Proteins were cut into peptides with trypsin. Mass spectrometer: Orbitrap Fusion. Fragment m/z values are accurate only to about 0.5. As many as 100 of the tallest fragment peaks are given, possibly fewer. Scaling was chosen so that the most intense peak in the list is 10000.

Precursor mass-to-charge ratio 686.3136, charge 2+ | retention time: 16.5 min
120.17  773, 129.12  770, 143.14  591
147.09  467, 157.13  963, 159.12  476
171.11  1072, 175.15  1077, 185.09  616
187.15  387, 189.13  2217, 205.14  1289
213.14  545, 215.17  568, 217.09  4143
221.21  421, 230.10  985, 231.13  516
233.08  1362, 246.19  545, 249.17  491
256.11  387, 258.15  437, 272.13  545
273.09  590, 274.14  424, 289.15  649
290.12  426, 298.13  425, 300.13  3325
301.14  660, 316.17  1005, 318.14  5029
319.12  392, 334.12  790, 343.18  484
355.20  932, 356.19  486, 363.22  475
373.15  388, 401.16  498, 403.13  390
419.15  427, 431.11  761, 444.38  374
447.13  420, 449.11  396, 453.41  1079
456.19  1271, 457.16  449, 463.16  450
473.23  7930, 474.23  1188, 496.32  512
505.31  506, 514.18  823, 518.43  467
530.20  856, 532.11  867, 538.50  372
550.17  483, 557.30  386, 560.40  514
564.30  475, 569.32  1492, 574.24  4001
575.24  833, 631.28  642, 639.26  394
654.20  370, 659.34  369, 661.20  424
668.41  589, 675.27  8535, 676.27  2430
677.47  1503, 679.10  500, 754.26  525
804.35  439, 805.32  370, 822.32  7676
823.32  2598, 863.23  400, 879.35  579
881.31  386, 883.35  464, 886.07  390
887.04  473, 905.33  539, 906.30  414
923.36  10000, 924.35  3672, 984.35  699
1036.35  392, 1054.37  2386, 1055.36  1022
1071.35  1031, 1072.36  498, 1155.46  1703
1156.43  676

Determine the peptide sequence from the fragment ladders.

The neutral mass is 1370.613 Da for the 2+ precursor at m/z 686.3136.

y ladder as read from the C-terminus, with water plus a proton (19.018) as the base:
y1 175.15: +156.13 = R
y2 289.15: +114.00 = N
y4 473.23: +184.08 = a mass that would fit A + L/I, or P + S
y5 574.24: +101.01 = T
y6 675.27: +101.03 = T
y7 822.32: +147.05 = F
y8 923.36: +101.04 = T
y9 1054.37: +131.01 = M
y10 1155.46: +101.09 = T
From the last y ion up to MH+: 216.16 = a mass that would fit D + T, or E + S

b series, N-terminal residue first, counted from a proton (1.007):
b2 217.09: +216.08 = a mass that would fit D + T, or E + S
b3 318.14: +101.05 = T
b4 449.11: +130.97 = M
b5 550.17: +101.06 = T

Result: <gap 216.08>TMTFTT<gap 184.08>NR, incomplete where a mass is shown.

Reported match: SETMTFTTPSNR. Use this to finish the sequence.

- SE: calculated 216.075, observed 216.08
- PS: calculated 184.085, observed 184.08
Whole peptide: calculated 1370.614 Da, measured 1370.613.

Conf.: secure, 99%
Peaks accounted for: 923.36 -> y_8; 675.27 -> y_6; 473.23 -> y_4; 822.32 -> y_7; 318.14 -> b_3; 217.09 -> b_2; 574.24 -> y_5; 924.35 -> y_8+i; 300.13 -> b_3-H2O; 823.32 -> y_7+i; 676.27 -> y_6+i; 1054.37 -> y_9; 189.13 -> a_2; 1155.46 -> y_10; 569.32 -> y_10-H2O(2+); 456.19 -> y_4-NH3; 474.23 -> y_4+i; 453.41 -> y_8-H2O(2+); 175.15 -> y_1; 1055.36 -> y_9+i; 157.13 -> y_1-H2O; 532.11 -> b_5-H2O; 575.24 -> y_5+i; 120.17 -> Imm-F; 431.11 -> b_4-H2O; 1156.43 -> y_10+i; 289.15 -> y_2; 272.13 -> y_2-NH3; 905.33 -> y_8-H2O; 550.17 -> b_5; 457.16 -> y_4-NH3+i; 804.35 -> y_7-H2O; 449.11 -> b_4; 1036.35 -> y_9-H2O; 557.30 -> y_5-NH3; 881.31 -> b_8-H2O